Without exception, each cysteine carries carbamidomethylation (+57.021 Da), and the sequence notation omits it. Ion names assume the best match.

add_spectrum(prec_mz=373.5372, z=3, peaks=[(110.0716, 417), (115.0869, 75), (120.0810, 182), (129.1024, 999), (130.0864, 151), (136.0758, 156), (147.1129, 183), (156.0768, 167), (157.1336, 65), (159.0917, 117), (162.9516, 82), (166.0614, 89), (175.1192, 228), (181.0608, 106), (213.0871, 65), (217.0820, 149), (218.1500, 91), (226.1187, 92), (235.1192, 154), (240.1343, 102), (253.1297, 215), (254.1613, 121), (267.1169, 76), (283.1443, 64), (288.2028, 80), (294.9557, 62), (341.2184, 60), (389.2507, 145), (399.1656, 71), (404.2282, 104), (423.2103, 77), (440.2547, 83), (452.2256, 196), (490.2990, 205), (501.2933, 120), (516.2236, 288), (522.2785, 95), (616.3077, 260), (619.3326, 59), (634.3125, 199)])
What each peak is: 175.1192 y1; 288.2028 y2; 389.2507 y3; 490.2990 y4; 254.1613 b2; 516.2236 b4; 452.2256 b4-64
Best hit: RPM(ox)DLTTIR [confident, 99%]
Modifications: oxidation on M3; Theoretical neutral mass: 1117.5914 Da; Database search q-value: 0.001; Observed mass: 1117.590 Da; Stretches of unproven order: R1-P2, M3-D4

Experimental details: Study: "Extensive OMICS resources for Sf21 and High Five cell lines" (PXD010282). The study covers Spodoptera frugiperda and Trichoplusia ni. The sample: strain: Sf21; material: cells; extract: tryptic peptides, high pH reversed-phase prefractionated; method: MaxQuant Andromeda peak list, HCD FTMS. Peptides were generated by digestion with trypsin. Fragment peaks have been charge-reduced to 1+ wherever their charge could be determined.